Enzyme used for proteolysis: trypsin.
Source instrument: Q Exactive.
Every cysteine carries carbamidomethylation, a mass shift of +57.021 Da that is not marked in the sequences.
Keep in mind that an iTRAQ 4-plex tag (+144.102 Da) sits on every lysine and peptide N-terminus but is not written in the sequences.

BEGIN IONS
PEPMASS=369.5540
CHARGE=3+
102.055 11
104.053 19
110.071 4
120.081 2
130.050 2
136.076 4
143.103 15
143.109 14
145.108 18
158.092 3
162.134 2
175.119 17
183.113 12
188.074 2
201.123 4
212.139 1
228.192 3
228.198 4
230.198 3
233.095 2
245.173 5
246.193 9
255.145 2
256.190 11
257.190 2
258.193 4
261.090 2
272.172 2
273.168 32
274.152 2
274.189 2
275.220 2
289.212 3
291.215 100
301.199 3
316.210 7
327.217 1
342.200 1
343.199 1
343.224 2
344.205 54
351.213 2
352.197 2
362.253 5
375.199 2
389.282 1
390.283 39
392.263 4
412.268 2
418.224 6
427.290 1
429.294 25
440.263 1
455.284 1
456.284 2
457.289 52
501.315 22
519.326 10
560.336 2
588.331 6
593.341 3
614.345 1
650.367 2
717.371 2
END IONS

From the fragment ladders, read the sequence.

The neutral mass calculated from the precursor m/z 369.5540 and charge 3+ is 1105.640 Da.

The y series is read from the C-terminus and starts from water plus a proton (19.018):
y1 291.215: +272.197 = K(+144.10)
y2 390.283: +99.068 = V
y3 519.326: +129.043 = E
y4 650.367: +131.041 = M
Difference between MH+ and the last y ion: 456.28 = a gap (residues unknown)

Reading from the N-terminal end, the b series starts at a proton (1.007):
b1 273.168: +272.161 = Q with the terminal +144.10
b2 344.205: +71.037 = A
b3 457.289: +113.084 = L/I
b4 588.331: +131.042 = M
b5 717.371: +129.040 = E
What remains between the final b ion and the whole peptide (MH+, less water)? 371.27 = possibly K(+144.10) + V (order not shown)

matched_peptide = QALMEVK; calculated_mass = 1105.641 Da. The mass differences alone cannot distinguish L from I.

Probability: 99%
Interpreted peaks:
* 291.215 = y1
* 390.283 = y2
* 519.326 = y3
* 650.367 = y4
* 273.168 = b1
* 344.205 = b2
* 457.289 = b3
* 588.331 = b4
* 717.371 = b5
* 274.189 = y1-NH3
* 501.315 = y3-H2O
* 440.263 = b3-NH3
* 245.173 = a1
* 316.210 = a2
* 429.294 = a3
* 560.336 = a4
* 233.095 = ME-CO internal
* 261.090 = ME internal
* 102.055 = E immonium
* 104.053 = M immonium
* 145.108 = tag ion